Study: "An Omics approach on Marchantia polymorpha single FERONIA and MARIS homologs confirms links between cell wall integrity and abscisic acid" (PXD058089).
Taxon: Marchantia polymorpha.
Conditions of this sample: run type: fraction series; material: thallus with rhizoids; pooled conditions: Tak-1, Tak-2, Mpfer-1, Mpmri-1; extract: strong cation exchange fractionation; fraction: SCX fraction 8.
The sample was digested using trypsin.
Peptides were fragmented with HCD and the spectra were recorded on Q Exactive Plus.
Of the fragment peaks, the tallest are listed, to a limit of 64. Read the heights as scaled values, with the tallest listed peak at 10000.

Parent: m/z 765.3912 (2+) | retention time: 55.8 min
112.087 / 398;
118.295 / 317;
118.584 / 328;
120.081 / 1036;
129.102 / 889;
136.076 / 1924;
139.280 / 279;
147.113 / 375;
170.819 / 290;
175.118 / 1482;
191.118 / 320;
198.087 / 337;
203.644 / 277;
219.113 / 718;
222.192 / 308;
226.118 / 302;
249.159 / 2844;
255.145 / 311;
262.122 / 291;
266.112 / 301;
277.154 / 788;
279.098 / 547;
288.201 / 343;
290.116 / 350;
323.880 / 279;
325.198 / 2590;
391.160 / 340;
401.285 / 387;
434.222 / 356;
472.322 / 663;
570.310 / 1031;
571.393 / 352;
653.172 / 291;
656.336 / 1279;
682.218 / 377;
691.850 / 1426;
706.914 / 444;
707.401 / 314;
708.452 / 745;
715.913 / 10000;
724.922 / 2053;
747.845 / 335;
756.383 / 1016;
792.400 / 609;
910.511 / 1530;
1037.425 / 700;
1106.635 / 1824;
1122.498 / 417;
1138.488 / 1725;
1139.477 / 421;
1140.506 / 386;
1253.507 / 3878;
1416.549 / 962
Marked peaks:
mz,ion
175.118,y1+ +R
288.201,y2+ +L
401.285,y3+ +L
472.322,y4+ +A
571.393,y5+ +V
708.452,y6+ +H
910.511,y8+ +SD
570.310,y10++ +TQ
656.336,y12++ +GD
691.850,y13++ +A
219.113,b2+ +FA
391.160,b4+ +GD
191.118,a2+
756.383,p-H2O++
112.087,Imm-R-NH3
120.081,Imm-F
Top hit: FAGDTQSDHVALLR
Certainty: 0.99
Also possible: none close
Mods: none
Backbone bonds with an ion: 10 of 13
Residues the ladder does not order: G3-D4, T5-Q6, S7-D8